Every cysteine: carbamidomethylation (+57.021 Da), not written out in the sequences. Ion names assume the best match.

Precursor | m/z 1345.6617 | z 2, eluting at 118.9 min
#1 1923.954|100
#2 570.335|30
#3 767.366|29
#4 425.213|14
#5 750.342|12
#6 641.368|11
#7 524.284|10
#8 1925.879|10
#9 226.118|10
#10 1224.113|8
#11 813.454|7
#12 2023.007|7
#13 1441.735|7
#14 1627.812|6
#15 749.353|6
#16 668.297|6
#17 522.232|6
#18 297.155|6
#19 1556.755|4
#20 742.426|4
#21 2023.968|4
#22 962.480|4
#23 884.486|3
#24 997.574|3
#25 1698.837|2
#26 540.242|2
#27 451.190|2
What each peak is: y5 (570.335); y6 (641.368); y7 (742.426); y8 (813.454); y9 (884.486); y10 (997.574); y14 (1441.735); y15 (1556.755); y16 (1627.812); y17 (1698.837); y19 (1923.954); y19^2 (962.480); y20 (2023.007); y24^2 (1224.113); b5 (540.242); b6 (668.297); b7 (767.366); b4-18 (451.190); b5-18 (522.232); b7-18 (749.353); b7-17 (750.342); internal-PQ (226.118); internal-PQA (297.155); internal-PQAQ (425.213); internal-PQAQV (524.284)
Sequence: ENPQAQVPQAADSNQDLAATAPGQLR
Assignment confidence: secure
Error: +1.2 ppm | Organism: Pseudomonas putida | Residues whose order the peaks leave open: E1-N2, P3-A5, P8-Q9, S13-D16, P22-R26

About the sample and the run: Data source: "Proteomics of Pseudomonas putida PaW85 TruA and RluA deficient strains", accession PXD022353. Biological source: Pseudomonas putida KT2440. Experimental condition: strain: PaW85 (KT2440 isogenic); material: whole cells; genotype: rluA deletion; medium: M9 glucose + casamino acids; time: mid-log phase. Peptides were produced with trypsin as the protease. Acquired on LTQ Orbitrap XL.